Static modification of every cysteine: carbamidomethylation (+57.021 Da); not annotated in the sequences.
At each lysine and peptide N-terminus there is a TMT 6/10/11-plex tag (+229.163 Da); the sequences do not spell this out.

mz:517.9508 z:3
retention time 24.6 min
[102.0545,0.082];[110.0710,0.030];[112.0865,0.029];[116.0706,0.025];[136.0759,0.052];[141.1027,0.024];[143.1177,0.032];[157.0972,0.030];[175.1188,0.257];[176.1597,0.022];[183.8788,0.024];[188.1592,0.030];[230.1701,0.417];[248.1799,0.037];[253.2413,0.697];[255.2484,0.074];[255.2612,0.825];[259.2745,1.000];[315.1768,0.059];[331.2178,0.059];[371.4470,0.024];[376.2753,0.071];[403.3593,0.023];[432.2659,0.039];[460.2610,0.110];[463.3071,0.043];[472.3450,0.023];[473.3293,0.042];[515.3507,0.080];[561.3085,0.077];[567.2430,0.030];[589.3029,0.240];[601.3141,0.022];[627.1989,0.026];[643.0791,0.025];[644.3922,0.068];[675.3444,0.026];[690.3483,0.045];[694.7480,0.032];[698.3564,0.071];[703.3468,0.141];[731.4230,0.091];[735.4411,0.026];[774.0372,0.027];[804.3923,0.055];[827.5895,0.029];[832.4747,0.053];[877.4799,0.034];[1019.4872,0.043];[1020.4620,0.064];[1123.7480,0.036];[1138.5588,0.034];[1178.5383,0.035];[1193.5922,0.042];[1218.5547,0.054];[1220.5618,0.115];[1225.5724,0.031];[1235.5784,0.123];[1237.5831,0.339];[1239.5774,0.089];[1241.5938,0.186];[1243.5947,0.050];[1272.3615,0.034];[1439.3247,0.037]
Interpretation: TEENTSEKR
How sure: 99%
Could also be: none found
Mods: only the fixed ones
Monoisotopic mass: 1550.8306 Da
Precursor mass error: -0.0 ppm
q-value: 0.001
Measured neutral mass: 1550.831 Da
Labelled peaks:
230.17: whole tag
175.12: y1
589.30: b3
703.35: b4
460.26: b2
731.42: y4-NH3
102.05: Imm-E
515.35: y2-NH3
561.31: a3
644.39: y3-NH3
1020.46: b7
331.22: b1
804.39: b5
832.47: y5-NH3
432.27: a2
112.09: Imm-R-NH3

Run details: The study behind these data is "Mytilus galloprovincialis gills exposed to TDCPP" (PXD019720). Sample: Mytilus galloprovincialis. Sample conditions: run type: fraction series; material: gills; mixed conditions: control, solvent control (acetone) and TDCPP 10 µg/L at 7 and 28 days; extract: high pH reversed-phase peptide fraction; fraction: fraction 1. Peptides were generated by digestion with trypsin. Acquired on LTQ Orbitrap Elite.